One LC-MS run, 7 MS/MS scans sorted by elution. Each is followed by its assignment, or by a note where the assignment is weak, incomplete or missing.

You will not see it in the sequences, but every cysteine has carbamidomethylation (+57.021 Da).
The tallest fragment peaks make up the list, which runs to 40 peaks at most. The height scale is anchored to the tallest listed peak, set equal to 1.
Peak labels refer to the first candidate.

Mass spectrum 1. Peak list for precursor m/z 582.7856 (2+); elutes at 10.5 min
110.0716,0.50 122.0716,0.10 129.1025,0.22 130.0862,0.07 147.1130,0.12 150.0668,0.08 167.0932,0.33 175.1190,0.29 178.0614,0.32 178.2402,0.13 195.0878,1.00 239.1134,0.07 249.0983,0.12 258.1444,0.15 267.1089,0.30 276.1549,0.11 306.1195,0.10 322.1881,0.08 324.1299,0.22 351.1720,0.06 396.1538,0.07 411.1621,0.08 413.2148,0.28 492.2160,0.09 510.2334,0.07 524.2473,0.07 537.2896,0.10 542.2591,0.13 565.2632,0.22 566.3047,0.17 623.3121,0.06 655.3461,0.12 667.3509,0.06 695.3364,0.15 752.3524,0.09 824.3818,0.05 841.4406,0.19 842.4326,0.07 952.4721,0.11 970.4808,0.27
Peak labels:
147.1130 y1 +K
276.1549 y2 +E
413.2148 y3 +H
542.2591 y4 +E
655.3461 y5 +I
841.4406 y7 +SV
970.4808 y8 +E
195.0878 b2 +GH
324.1299 b3 +E
411.1621 b4 +S
510.2334 b5 +V
623.3121 b6 +I
752.3524 b7 +E
129.1025 y1-18
130.0862 y1-17
258.1444 y2-18
524.2473 y4-18
952.4721 y8-18
306.1195 b3-18
492.2160 b5-18
167.0932 a2
239.1134 internal HE-28
249.0983 internal HE-18
267.1089 internal HE
396.1538 internal EHE
110.0716 imm(H)
Assignment: GHESVIEHEK
Confidence: high, 99%

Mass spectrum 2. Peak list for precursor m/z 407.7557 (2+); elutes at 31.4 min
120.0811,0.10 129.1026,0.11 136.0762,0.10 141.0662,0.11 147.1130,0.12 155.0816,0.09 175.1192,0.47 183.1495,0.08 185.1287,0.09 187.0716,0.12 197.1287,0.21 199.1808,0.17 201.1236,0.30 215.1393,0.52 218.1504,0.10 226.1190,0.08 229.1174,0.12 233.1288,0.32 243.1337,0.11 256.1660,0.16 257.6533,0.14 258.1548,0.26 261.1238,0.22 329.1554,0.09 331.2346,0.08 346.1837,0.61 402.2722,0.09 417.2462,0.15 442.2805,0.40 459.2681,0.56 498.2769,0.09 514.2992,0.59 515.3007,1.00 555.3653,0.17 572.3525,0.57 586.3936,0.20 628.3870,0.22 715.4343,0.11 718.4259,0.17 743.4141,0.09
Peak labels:
147.1130 y1 +K
218.1504 y2 +A
331.2346 y3 +L
402.2722 y4 +A
586.3936 y6 +AL
715.4343 y7 +E
229.1174 b2 +VE
129.1026 y1-18
201.1236 a2
Assignment: VEALALAK
Confidence: fairly high, 90%

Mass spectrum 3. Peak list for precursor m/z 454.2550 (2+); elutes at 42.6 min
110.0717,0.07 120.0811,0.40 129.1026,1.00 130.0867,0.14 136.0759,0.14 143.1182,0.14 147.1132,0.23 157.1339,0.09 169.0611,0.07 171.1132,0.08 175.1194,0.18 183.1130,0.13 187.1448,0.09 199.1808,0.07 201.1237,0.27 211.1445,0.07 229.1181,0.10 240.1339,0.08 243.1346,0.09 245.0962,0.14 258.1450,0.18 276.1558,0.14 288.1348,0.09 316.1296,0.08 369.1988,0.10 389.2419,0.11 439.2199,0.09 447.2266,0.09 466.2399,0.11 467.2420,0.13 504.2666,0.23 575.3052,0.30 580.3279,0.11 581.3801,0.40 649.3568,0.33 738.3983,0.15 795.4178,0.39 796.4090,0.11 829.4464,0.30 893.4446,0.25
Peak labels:
175.1194 y1 +R
466.2399 y4 +FGS
369.1988 y7^2 +SAI
171.1132 b2 +IG
258.1450 b3 +S
240.1339 b3-18
143.1182 a2
120.0811 imm(F)
Assignment: IGSAIFGSR
Confidence: high, 98%

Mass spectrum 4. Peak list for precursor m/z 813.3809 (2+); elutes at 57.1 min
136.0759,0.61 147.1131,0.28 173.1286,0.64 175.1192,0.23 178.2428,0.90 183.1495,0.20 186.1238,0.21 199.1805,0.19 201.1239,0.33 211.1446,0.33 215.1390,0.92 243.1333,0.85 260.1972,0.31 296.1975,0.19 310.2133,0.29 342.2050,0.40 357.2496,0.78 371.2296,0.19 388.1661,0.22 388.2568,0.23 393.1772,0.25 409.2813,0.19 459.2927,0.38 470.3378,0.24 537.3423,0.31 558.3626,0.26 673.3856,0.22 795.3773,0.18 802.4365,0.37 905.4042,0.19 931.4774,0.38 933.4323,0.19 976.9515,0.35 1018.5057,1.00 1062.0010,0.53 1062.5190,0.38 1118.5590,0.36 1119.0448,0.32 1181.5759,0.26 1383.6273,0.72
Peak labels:
147.1131 y1 +K
260.1972 y2 +L
388.2568 y3 +Q
459.2927 y4 +A
558.3626 y5 +V
673.3856 y6 +D
802.4365 y7 +E
931.4774 y8 +E
1018.5057 y9 +S
1181.5759 y10 +Y
1383.6273 y12 +SD
243.1333 b2 +LE
371.2296 y3-17
215.1390 a2
136.0759 imm(Y)
Assignment: LESDYSEEDVAQLK
Confidence: high, 99%

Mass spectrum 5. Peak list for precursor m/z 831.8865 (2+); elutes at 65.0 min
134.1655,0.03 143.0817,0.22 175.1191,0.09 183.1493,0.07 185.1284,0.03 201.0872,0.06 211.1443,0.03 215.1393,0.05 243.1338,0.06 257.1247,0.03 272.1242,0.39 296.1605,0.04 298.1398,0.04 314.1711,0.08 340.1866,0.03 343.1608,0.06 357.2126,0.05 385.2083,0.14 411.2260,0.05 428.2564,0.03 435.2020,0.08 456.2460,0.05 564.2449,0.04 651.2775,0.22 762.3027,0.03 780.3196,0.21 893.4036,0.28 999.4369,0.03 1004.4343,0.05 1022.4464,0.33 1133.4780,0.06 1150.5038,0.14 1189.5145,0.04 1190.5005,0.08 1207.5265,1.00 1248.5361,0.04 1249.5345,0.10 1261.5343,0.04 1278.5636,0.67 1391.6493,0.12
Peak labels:
175.1191 y1 +R
435.2020 y3 +ME
564.2449 y4 +E
651.2775 y5 +S
780.3196 y6 +E
893.4036 y7 +L
1022.4464 y8 +E
1150.5038 y9 +Q
1207.5265 y10 +G
1278.5636 y11 +A
1391.6493 y12 +L
143.0817 b2 +AA
272.1242 b3 +E
385.2083 b4 +L
456.2460 b5 +A
762.3027 y6-18
1004.4343 y8-18
1133.4780 y9-17
1189.5145 y10-18
1190.5005 y10-17
1261.5343 y11-17
357.2126 a4
185.1284 internal LA
201.0872 internal AE
215.1393 internal EL-28
243.1338 internal EL
257.1247 internal AGQ
296.1605 internal AEL-18
314.1711 internal AEL
Assignment: AAELAGQELESEMER
Confidence: high, 99%

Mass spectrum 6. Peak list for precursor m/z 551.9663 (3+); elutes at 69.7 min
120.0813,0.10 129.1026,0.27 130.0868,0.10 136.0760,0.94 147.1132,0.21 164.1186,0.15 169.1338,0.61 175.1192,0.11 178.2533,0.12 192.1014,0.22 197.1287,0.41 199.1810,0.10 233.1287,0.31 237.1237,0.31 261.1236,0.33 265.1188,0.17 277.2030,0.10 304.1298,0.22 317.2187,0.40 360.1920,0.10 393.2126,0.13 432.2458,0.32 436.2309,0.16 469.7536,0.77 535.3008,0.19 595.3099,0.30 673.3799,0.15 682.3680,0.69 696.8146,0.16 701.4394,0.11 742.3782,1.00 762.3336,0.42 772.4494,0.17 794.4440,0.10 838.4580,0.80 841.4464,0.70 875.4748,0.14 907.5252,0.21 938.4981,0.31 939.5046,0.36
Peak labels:
147.1132 y1 +K
673.3799 y5
772.4494 y6 +V
130.0868 y1-17
129.1026 a2
120.0813 imm(F)
Assignment: GVNFHDLVVWRPSK
Confidence: low, 60%
Probable co-eluting peptide: YTGVFVFNR [z=2] - y1 175.1192, b2 265.1188, y3 436.2309, y4 535.3008, y5 682.3680, y7 838.4580, y8 939.5046

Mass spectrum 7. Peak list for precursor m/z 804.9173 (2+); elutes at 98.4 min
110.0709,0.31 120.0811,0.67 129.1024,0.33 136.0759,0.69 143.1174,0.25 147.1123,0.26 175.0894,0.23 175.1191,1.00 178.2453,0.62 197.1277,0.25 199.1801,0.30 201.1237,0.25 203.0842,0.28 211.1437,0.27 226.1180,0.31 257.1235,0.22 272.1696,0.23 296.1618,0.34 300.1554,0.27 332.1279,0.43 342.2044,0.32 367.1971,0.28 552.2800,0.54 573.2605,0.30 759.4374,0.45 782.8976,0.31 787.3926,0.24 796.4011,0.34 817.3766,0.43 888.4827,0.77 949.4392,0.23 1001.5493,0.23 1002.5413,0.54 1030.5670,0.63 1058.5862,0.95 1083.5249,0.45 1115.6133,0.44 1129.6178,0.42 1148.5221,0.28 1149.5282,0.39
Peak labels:
147.1123 y1 +K
1083.5249 y10
342.2044 b3 +LID
129.1024 y1-18
199.1801 a2
796.4011 precursor-17^2
136.0759 imm(Y)
Assignment: LIDALGGEAVSWSYK
Confidence: low, 60%
Close rivals: TMIFDLESGDVLIR, very low, 20%
Different peptides fit this precursor.

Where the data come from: The sample was prepared from Moorella thermoacetica ATCC 39073. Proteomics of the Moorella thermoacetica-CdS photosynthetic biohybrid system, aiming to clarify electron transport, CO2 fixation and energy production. Sample details: strain: ATCC 39073. The sample was digested using trypsin. Instrument: Orbitrap Fusion Lumos; fragmentation: HCD.